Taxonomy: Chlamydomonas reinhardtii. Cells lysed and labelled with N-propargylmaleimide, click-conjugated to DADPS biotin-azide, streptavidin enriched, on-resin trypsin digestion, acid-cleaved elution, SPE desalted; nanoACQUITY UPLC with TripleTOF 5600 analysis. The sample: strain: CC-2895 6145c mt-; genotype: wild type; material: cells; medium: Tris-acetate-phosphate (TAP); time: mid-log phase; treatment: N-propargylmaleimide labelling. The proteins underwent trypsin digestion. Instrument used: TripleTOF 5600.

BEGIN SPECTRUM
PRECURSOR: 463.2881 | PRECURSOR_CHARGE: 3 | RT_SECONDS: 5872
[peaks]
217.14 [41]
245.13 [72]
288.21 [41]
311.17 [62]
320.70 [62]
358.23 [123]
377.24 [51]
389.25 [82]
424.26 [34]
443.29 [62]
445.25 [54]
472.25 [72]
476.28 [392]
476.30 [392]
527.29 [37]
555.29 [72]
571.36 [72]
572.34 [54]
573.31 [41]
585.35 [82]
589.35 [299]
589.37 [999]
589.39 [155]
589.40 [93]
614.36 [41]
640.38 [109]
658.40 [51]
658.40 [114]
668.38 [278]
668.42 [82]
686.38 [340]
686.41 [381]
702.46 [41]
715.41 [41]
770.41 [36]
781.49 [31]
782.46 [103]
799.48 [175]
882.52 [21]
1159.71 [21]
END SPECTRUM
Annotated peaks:
245.13  int PF
389.25  y3
476.28  y4
571.36  y5-H2O
572.34  y5-NH3
589.35  y10++
589.37  y5
658.40  a6
668.38  b6-H2O
686.38  b6
702.46  y6
799.48  b7
Peptide call: LPFINTILSTLR
Confidence in the match: good, 90%
Competing matches: none
PTMs: none
Calculated mass: 1386.8235 Da
Species: Chlamydomonas reinhardtii
Residues the ladder does not order: L1-P2, F3-T6, T10-R12